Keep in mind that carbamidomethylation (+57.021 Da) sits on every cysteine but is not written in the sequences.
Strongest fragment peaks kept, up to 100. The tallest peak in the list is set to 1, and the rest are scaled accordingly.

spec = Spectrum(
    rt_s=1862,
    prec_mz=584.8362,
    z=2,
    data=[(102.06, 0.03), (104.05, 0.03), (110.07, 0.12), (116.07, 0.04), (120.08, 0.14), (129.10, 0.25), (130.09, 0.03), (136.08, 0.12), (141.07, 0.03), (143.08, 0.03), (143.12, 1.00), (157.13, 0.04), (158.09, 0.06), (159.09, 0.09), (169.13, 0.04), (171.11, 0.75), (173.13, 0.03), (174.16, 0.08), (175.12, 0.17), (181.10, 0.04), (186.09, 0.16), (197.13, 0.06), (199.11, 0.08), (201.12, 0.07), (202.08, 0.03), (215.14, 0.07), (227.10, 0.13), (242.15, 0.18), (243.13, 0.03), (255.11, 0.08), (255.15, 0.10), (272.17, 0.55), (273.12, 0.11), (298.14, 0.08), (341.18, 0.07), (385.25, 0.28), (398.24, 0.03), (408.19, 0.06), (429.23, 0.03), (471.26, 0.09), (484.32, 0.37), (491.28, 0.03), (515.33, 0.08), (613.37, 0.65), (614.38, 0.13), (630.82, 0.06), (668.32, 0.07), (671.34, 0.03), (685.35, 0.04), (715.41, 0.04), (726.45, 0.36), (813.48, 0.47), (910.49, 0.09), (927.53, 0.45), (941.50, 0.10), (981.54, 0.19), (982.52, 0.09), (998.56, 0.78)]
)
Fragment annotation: 102.06 [imm(E)], 143.12 [a2], 158.09 [y1-NH3], 171.11 [b2], 173.13 [internal-SL-CO], 175.12 [y1], 186.09 [internal-AN], 201.12 [internal-SL], 202.08 [internal-NS], 215.14 [internal-LE-CO], 242.15 [b3], 243.13 [internal-LE], 255.11 [internal-ANS-H2O], 255.15 [y2-NH3], 272.17 [y2], 273.12 [internal-ANS], 385.25 [y3], 398.24 [y7-H2O++], 429.23 [internal-SLEV], 484.32 [y4], 613.37 [y5], 668.32 [b7-NH3], 685.35 [b7], 726.45 [y6], 813.48 [y7], 910.49 [y8-NH3], 927.53 [y8], 981.54 [y9-NH3], 998.56 [y9]
Best match: AVANSLEVIPR
ID confidence: confident, 99%
Mods: none
Formula: C51H89N15O16
Precursor error: -2.8 ppm
Bonds covered: 9 of 10
Organism: Toxoplasma gondii
Observed mass: 1167.658 Da
Residues the ladder does not order: A1-V2

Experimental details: The sample under study is from Toxoplasma gondii RH. The sample: strain: RH Δku80 TATi; material: tachyzoites; treatment: biotin; dose: 150 µM; time: 24 h; medium: ED1 medium in human foreskin fibroblasts; extract: streptavidin pulldown. Proteolytic enzyme: trypsin. Mass spectrometer: Q Exactive.